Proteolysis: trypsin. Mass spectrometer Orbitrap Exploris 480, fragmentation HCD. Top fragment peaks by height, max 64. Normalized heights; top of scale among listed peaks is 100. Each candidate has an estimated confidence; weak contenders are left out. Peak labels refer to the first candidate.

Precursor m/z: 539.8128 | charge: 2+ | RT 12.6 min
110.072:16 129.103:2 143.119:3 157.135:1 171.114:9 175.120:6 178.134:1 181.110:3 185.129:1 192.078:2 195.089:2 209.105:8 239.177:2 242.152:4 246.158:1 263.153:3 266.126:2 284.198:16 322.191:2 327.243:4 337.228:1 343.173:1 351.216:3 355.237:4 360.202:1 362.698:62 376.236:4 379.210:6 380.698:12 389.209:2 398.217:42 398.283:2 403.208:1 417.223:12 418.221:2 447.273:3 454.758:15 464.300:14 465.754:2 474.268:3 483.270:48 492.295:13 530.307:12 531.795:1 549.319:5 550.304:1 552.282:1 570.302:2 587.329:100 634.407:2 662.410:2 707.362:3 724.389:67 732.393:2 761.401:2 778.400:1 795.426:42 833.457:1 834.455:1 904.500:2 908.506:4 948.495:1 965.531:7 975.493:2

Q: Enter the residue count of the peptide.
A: Peptide length = 11 residues.

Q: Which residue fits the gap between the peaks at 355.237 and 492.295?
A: A difference of 137.058 is observed; it matches histidine (H), residue mass 137.059.

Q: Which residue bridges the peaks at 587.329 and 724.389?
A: With a residue mass of 137.059, histidine (H) matches the gap of 137.060.

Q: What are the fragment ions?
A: 175.120 -> y1 +R, 246.158 -> y2 +A, 360.202 -> y3 +N, 417.223 -> y4 +G, 530.307 -> y5 +L, 587.329 -> y6 +G, 724.389 -> y7 +H, 362.698 -> y7^2, 795.426 -> y8 +A, 398.217 -> y8^2, 908.506 -> y9 +I, 454.758 -> y9^2, 965.531 -> y10 +G, 483.270 -> y10^2, 171.114 -> b2 +IG, 284.198 -> b3 +I, 355.237 -> b4 +A, 492.295 -> b5 +H, 549.319 -> b6 +G, 904.500 -> b10, 343.173 -> y3-17, 570.302 -> y6-17, 707.362 -> y7-17, 778.400 -> y8-17, 337.228 -> b4-18, 143.119 -> a2, 327.243 -> a4, 464.300 -> a5, 157.135 -> internal-IA-28, 181.110 -> internal-AH-28, 185.129 -> internal-IA, 195.089 -> internal-HG, 209.105 -> internal-AH, 242.152 -> internal-GIA, 266.126 -> internal-AHG, 322.191 -> internal-IAH, 379.210 -> internal-GIAH, 110.072 -> imm(H)

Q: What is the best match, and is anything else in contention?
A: IGIAHGLGNAR
Certainty: firm